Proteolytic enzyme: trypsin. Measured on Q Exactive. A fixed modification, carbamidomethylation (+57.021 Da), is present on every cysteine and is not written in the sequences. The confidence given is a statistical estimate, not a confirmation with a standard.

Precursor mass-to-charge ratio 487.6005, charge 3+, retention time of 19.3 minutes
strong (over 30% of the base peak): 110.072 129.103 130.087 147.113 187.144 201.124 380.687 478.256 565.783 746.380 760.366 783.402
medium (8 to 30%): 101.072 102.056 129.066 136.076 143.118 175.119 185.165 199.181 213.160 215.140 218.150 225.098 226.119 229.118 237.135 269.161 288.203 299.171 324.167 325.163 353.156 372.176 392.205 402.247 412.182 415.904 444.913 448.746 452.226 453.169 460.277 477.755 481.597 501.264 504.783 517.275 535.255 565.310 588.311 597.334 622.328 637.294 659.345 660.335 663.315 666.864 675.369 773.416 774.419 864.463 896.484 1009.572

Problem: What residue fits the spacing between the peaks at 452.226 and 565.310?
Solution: The spacing of 113.084 matches leucine or isoleucine (L/I), whose residue mass is 113.084.

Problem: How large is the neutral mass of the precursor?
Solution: Taking the proton mass 1.00728 off the m/z and then multiplying by 3 gives 1459.780 Da.

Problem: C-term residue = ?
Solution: Lysine, written K.

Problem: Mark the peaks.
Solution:
147.113 y1
218.150 y2
460.277 y4
597.334 y5
299.171 y5++
783.402 y7
392.205 y7++
896.484 y8
448.746 y8++
1009.572 y9
415.904 y11+++
666.864 y12++
444.913 y12+++
129.066 b2
353.156 b4
452.226 b5
565.310 b6
864.463 b9
501.264 b10++
565.783 b11++
622.328 b12++
129.103 y1-H2O
130.087 y1-NH3
201.124 y2-NH3
101.072 a2
325.163 a4
481.597 prec-H2O+++
324.167 int SHV
453.169 int GEHE
102.056 immonium E
110.072 immonium H

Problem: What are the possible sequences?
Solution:
- GASHVIIGEHEIAK (high)